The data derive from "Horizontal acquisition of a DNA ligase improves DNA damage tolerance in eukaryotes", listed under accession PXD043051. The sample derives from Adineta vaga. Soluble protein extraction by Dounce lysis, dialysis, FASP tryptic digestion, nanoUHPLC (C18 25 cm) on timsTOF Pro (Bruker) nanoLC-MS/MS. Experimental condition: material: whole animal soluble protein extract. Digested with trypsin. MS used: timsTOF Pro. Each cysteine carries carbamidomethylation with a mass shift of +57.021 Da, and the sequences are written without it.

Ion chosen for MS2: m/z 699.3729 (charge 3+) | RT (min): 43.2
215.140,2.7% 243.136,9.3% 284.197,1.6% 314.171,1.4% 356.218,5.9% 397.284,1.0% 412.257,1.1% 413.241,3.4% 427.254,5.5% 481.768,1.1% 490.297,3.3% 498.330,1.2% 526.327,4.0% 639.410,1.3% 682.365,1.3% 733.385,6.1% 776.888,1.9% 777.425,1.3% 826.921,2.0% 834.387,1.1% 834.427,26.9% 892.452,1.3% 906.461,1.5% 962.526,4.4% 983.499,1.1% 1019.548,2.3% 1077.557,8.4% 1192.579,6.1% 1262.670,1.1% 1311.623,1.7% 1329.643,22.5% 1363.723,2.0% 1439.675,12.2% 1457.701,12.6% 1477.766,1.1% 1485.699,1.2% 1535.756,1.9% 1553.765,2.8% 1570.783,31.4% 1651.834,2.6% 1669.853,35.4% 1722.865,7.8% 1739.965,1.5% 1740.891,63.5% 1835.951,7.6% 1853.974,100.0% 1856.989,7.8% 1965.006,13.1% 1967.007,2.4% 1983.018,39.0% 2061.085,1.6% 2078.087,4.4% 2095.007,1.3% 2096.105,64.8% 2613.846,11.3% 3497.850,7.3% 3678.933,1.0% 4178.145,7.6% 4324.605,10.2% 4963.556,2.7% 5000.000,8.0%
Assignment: IEIAVLQHDDKTNETTIR
P(correct): 0.99
Chemical formula: C89H150N26O32 | Calculated mass: 2095.0909 Da | Stretches of unproven order: T15-R18
Identified fragments:
215.140  a2
243.136  b2
284.197  int(IAV)
314.171  int(EIA)
356.218  b3
397.284  int(IAVL)
412.257  int(AVLQ)
413.241  int(EIAV)
427.254  b4
481.768  y8++
490.297  y4
498.330  a5
526.327  b5
639.410  b6
682.365  b12++
733.385  y6
776.888  y13-H2O++
826.921  y14-NH3++
834.427  y7
962.526  y8
983.499  y17-NH3++
1019.548  b9
1077.557  y9
1192.579  y10
1262.670  b11
1311.623  y11-H2O
1329.643  y11
1363.723  b12
1457.701  y12
1477.766  b13
1553.765  y13-NH3
1570.783  y13
1651.834  y14-H2O
1669.853  y14
1722.865  y15-H2O
1740.891  y15
1835.951  y16-H2O
1853.974  y16
1965.006  y17-H2O
1983.018  y17
2096.105  prec